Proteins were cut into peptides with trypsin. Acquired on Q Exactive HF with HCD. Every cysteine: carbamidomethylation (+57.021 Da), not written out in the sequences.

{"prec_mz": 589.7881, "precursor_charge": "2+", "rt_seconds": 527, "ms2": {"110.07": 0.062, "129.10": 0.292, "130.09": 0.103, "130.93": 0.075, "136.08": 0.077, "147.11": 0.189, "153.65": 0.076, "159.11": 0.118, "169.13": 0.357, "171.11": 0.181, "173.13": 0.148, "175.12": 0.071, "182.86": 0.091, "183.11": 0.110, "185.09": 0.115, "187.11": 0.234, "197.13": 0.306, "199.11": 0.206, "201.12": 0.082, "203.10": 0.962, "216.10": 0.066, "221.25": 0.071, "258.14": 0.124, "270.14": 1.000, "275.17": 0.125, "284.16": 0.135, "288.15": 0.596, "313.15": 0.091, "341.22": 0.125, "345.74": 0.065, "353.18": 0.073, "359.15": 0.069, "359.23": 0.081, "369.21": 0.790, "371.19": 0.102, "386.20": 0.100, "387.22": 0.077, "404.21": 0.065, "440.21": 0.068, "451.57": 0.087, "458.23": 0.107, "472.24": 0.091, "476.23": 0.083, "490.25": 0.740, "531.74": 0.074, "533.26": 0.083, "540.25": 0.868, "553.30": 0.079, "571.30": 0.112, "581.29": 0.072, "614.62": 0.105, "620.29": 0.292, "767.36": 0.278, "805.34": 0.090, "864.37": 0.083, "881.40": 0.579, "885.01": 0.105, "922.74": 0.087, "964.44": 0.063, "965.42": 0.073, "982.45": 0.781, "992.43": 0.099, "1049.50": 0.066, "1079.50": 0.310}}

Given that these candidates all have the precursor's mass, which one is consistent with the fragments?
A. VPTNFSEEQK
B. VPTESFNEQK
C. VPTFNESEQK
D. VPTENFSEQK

The answer is VPTNFSEEQK, option A. Matched b and y fragment ions: 11 for A, 8 for B, 9 for C and 8 for D.

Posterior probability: 0.99
Ion assignments: 129.10 (y1-H2O); 130.09 (y1-NH3); 147.11 (y1); 169.13 (a2); 197.13 (b2); 258.14 (y2-NH3); 275.17 (y2); 313.15 (internal PTN); 386.20 (y3-H2O); 404.21 (y3); 531.74 (y9-NH3++); 533.26 (y4); 540.25 (y9++); 620.29 (y5); 767.36 (y6); 864.37 (y7-NH3); 881.40 (y7); 964.44 (y8-H2O); 965.42 (y8-NH3); 982.45 (y8); 1079.50 (y9)